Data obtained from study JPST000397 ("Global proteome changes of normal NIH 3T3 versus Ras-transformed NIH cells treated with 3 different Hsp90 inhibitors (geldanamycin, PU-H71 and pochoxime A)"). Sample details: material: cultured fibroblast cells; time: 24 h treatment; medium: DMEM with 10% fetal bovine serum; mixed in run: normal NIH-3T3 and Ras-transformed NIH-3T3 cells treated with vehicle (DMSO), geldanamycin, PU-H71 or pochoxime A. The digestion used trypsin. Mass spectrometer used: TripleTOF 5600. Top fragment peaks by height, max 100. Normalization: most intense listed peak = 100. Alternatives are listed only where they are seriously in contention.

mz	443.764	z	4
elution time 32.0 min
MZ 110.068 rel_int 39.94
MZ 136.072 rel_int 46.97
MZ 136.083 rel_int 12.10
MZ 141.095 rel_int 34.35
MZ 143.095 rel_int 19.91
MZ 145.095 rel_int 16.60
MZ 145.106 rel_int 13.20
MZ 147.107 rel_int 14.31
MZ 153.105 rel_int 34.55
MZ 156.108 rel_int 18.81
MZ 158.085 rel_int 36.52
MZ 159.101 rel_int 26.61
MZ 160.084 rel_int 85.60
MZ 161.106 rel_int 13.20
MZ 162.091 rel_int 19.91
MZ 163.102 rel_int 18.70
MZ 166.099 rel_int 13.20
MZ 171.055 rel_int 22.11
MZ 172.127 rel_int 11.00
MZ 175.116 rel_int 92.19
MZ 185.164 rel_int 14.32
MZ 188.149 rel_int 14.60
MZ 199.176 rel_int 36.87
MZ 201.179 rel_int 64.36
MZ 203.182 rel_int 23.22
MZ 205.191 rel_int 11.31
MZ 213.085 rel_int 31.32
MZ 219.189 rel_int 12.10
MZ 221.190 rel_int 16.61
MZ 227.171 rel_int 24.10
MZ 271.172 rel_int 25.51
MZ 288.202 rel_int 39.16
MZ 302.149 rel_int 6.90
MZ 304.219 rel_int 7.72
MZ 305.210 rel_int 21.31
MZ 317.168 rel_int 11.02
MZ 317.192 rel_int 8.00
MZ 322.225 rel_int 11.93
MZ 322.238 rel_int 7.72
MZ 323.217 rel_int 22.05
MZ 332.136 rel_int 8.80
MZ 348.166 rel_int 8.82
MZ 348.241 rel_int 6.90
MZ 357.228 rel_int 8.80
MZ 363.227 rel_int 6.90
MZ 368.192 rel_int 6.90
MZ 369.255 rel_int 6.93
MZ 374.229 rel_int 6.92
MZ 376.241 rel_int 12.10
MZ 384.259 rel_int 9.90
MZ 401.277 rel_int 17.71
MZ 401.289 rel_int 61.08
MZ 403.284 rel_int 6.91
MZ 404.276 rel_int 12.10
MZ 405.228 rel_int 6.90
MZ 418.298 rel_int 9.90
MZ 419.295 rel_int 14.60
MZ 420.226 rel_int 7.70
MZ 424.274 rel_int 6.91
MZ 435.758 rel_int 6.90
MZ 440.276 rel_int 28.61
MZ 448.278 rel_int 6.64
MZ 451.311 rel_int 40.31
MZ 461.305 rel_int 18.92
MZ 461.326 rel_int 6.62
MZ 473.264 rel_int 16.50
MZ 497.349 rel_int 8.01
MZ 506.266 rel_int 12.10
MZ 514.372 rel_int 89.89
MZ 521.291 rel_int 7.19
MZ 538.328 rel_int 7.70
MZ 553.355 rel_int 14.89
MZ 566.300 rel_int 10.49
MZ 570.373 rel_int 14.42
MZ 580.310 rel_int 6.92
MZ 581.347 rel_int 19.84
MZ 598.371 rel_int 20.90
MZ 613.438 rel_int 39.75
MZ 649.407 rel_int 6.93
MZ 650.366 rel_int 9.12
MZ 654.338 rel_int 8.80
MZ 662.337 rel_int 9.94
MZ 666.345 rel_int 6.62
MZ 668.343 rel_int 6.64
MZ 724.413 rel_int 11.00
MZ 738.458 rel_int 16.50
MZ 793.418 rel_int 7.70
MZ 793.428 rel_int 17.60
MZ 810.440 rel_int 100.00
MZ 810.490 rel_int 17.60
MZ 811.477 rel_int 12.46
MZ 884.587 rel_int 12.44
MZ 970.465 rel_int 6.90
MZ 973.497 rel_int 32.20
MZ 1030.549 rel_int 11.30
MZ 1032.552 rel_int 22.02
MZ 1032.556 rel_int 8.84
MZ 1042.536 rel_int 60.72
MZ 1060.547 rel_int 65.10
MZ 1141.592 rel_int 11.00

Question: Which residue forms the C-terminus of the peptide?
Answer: Arginine, written R.

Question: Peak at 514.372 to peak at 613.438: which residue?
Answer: Subtraction gives 99.066, which matches the residue mass of valine (V) (99.068).

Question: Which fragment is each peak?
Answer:
175.116 → y1
271.172 → y2-17
288.202 → y2
305.210 → cleaved tag
348.241 → y6-17^2
384.259 → y3-17
401.289 → y3
420.226 → b8^3
461.305 → b1
497.349 → y4-17
514.372 → y4
570.373 → a2
580.310 → b7^2
581.347 → b2-17
598.371 → b2
613.438 → y5
793.428 → b4-17
810.440 → b4
973.497 → b5
1032.552 → a6
1042.536 → b6-18
1060.547 → b6
1141.592 → b7-18

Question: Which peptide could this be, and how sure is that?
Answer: [iTRAQ8plex]-RHPDYSVVLLLR (almost certain)

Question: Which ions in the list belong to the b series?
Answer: b1, b2, b4, b5, b6, b7 and b8.